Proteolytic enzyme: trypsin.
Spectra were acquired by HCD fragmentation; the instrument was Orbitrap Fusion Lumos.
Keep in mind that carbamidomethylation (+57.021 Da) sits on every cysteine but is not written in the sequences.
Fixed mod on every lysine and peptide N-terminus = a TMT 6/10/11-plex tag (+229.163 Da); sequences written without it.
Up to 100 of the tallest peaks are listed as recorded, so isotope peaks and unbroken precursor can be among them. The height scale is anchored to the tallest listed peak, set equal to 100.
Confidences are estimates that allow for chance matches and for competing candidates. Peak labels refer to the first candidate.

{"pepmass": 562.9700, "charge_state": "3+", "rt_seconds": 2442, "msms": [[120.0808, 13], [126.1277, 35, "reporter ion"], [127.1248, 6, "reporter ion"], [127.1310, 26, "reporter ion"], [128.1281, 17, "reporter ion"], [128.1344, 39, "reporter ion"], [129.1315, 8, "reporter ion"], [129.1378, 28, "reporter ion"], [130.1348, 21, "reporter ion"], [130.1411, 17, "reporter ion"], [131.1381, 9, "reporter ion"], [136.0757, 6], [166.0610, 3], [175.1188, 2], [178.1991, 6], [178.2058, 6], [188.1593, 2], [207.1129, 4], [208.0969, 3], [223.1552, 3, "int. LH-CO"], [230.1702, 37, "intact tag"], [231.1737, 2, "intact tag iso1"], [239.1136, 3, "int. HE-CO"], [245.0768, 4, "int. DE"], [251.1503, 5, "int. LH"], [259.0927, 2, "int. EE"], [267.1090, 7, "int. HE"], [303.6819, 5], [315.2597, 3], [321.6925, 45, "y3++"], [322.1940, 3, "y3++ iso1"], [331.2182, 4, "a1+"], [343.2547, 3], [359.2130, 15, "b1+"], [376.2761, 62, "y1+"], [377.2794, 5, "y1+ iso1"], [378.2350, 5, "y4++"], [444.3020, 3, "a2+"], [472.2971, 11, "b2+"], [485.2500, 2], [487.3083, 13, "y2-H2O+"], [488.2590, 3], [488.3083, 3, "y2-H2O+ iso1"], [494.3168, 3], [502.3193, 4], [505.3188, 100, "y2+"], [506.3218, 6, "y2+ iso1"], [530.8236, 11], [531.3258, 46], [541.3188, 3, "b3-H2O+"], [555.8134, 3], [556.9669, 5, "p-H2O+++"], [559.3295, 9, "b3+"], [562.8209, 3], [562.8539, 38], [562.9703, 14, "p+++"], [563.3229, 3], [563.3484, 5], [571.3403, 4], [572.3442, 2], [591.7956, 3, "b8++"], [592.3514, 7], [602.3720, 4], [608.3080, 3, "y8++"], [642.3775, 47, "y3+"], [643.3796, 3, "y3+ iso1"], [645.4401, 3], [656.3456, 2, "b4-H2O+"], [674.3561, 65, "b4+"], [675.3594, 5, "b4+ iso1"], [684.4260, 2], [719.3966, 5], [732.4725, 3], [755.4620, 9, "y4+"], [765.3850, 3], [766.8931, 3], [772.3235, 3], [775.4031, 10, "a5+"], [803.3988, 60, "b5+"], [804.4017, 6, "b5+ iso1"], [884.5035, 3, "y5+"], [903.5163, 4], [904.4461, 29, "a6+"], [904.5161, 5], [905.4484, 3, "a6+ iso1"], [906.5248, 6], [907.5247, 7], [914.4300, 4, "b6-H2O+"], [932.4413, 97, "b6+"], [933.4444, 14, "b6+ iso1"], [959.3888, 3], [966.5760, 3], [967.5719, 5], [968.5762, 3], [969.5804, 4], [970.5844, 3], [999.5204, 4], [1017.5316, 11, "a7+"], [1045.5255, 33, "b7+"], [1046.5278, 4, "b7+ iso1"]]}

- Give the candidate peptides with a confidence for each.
  ELSDEELHEK
Match probability: 99%

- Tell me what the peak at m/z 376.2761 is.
  Identity of m/z 376.2761: y1+ - the last residue (K), charge 1+.

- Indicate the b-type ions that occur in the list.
  b1, b2, b3, b4, b5, b6, b7 and b8.

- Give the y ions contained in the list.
  y1, y2, y3, y4, y5 and y8.